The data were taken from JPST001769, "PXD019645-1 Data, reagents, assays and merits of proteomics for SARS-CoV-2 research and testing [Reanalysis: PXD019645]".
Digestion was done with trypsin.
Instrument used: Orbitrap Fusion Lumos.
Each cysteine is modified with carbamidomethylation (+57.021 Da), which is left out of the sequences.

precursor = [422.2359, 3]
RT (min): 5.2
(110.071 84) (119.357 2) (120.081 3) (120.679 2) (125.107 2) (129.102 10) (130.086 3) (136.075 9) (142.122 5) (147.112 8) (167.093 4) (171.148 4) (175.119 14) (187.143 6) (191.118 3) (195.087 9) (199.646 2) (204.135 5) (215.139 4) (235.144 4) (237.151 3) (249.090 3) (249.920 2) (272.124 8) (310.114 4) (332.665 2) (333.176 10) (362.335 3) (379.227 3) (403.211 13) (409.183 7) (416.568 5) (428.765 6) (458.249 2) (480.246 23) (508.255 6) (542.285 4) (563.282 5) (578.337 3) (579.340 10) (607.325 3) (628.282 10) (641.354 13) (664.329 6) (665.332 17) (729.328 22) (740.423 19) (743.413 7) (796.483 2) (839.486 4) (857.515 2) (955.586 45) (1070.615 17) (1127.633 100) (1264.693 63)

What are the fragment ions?
1127.633 → y10
110.071 → Imm-H
1264.693 → parent
955.586 → y8
740.423 → y6-NH3
1070.615 → y9
175.119 → y1
403.211 → y3
641.354 → y5-NH3
195.087 → b2
272.124 → int. GDV
409.183 → b4
428.765 → y7++
508.255 → b5
542.285 → y4-NH3
839.486 → y7-NH3
167.093 → a2
310.114 → b3
379.227 → y6++
607.325 → b6

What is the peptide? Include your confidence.
HGDVVVVRPMR (near certain, 99%)

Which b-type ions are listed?
b2, b3, b4, b5 and b6.

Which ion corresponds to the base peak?
m/z 1127.633 represents y10, namely the last 10 residues (GDVVVVRPMR), charge 1+.